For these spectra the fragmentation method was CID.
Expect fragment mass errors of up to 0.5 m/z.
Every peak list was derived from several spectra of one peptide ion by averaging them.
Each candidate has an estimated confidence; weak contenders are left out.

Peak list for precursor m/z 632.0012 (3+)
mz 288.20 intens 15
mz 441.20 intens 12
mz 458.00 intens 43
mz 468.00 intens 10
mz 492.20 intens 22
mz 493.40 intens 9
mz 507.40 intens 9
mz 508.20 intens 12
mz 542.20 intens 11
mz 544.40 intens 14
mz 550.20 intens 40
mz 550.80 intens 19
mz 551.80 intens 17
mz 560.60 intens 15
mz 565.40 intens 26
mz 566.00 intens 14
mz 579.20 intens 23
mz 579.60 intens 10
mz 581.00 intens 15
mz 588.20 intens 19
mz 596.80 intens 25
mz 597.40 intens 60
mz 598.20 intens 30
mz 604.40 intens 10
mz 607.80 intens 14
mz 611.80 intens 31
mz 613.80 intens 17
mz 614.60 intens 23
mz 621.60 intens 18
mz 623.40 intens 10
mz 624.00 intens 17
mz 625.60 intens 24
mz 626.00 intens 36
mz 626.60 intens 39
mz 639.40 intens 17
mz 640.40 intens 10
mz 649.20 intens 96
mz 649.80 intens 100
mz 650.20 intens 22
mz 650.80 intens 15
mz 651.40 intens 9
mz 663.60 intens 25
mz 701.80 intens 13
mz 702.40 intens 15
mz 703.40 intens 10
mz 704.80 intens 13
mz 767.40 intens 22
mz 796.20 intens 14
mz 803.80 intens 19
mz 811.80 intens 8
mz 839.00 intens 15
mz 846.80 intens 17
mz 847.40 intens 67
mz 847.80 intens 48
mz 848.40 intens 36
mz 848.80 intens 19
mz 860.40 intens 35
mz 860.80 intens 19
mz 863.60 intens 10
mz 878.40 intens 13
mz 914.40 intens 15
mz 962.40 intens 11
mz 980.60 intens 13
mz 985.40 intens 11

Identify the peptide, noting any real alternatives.
LSPDAIAQLAFQM[+15.9949]GFLR - firm

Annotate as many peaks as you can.
y11 2+ 649.80 | y15 2+ 847.40 | b6 597.40 | y7 2+ 458.00 | y9 2+ 550.20 | precursor-H2O 3+ 626.00 | b16 2+ 860.40 | y4 492.20 | y6 767.40 | y10 2+ 613.80 | y5 639.40 | y7 914.40 | y2 288.20 | b13 2+ 701.80 | b10 980.60 | y8 985.40

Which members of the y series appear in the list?
y2, y4, y5, y6, y7, y8, y9, y10, y11 and y15.

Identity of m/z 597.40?
It is b6 at m/z 597.40: the first 6 residues (LSPDAI), charge 1+.

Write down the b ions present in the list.
b6, b10, b13 and b16.

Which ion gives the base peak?
That peak, m/z 649.80, is y11 2+: the last 11 residues (AQLAFQMGFLR), charge 2+.